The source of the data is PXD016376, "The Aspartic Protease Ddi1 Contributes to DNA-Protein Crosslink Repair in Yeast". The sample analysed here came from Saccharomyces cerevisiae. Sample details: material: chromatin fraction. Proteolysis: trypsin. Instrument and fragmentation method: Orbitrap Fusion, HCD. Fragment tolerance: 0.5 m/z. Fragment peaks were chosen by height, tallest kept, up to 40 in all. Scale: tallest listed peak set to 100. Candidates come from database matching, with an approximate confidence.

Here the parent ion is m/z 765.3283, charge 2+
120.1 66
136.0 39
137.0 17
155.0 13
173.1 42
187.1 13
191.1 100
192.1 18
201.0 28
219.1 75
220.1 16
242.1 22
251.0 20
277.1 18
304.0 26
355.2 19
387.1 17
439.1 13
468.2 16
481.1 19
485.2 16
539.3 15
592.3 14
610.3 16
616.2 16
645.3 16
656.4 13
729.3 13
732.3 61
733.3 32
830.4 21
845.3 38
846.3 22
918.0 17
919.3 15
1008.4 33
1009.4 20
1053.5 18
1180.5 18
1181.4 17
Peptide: AFMGDYLSC(cam)NESK(+8)
ID confidence: 0.99
Next best: nothing close
Modified residues: carbamidomethylation on C9 and a heavy SILAC label on K13 | Formula: C58[13C]6H96N14[15N]2O23S2 | Calculated monoisotopic mass: 1528.6418 Da | Share of listed intensity explained: 61% | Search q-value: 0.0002
Interpreted peaks:
155.0 → y(1)+
242.1 → y(2)+
485.2 → y(4)+
645.3 → y(5)+
732.3 → y(6)+
845.3 → y(7)+
1008.4 → y(8)+
1180.5 → y(10)+
656.4 → y(11)++
219.1 → b(2)+
468.2 → y(4)-NH3+
201.0 → b(2)-H2O+
191.1 → a(2)+
120.1 → imm(F)
136.0 → imm(Y)
733.3 → y(6)+ isotope
846.3 → y(7)+ isotope
1009.4 → y(8)+ isotope